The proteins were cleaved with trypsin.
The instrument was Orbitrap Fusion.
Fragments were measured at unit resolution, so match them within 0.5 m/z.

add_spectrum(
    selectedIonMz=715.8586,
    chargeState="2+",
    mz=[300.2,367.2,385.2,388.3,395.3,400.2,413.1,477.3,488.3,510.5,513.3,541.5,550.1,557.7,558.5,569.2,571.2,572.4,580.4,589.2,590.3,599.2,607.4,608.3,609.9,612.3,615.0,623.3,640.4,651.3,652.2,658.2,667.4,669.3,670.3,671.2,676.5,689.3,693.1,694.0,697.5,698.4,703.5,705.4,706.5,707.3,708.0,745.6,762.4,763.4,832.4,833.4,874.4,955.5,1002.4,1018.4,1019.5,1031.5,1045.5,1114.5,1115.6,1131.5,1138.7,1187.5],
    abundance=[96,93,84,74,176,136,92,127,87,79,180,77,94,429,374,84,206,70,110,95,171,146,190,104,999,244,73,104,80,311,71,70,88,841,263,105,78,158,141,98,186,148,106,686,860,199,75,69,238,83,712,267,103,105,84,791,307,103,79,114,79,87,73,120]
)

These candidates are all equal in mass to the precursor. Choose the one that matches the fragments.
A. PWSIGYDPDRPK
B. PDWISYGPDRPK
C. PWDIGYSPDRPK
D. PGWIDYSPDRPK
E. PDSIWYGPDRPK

It is E, PDSIWYGPDRPK.

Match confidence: 0.99
Fragment matches: 400.2 -> y3+, 612.3 -> y5+, 669.3 -> y6+, 832.4 -> y7+, 1018.4 -> y8+, 1131.5 -> y9+, 609.9 -> y10++, 667.4 -> y11++, 300.2 -> b3+, 413.1 -> b4+, 599.2 -> b5+, 762.4 -> b6+, 1031.5 -> b9+, 1187.5 -> b10+, 1114.5 -> y9-NH3+, 658.2 -> y11-H2O++, 385.2 -> a4+, 571.2 -> a5+, 706.5 -> prec-H2O++, 670.3 -> y6+ M+1, 763.4 -> b6+ M+1, 833.4 -> y7+ M+1, 1019.5 -> y8+ M+1, 1115.6 -> y9-NH3+ M+1